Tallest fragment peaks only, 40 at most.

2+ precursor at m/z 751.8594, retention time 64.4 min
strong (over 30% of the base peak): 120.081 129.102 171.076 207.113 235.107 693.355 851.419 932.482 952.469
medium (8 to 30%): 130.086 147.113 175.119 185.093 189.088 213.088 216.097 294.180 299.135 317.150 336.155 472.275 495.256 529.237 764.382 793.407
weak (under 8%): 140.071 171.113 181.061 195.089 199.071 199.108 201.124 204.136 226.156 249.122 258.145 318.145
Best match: SFTSQTSAPTSNFK
Assignment confidence: firm, 99%
Modified residues: none; Calculated mass: 1501.7049 Da; Backbone bonds with an ion: 9 of 13; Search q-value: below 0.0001; Protein match: C3H1-type domain-containing protein (LOC100818781, C6TA41); Position in protein: 252-265; Organism: Glycine max; Residues whose order the peaks leave open: S1-F2, S4-Q5, P9-T10, S11-N12
Peak identities: 120.081: immonium F; 129.102: y1-H2O; 130.086: y1-NH3; 147.113: y1; 171.076: internal TS-H2O; 171.113: internal PT-CO; 189.088: internal TS; 199.108: internal PT; 207.113: a2; 216.097: internal SQ; 235.107: b2; 249.122: internal FT; 294.180: y2; 318.145: b3-H2O; 336.155: b3; 495.256: y4; 693.355: y6; 764.382: y7; 851.419: y8; 952.469: y9

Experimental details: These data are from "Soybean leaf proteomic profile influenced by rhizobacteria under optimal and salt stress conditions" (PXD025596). Material from Glycine max was analysed. The protease used was trypsin. The peptides were measured on Q Exactive HF.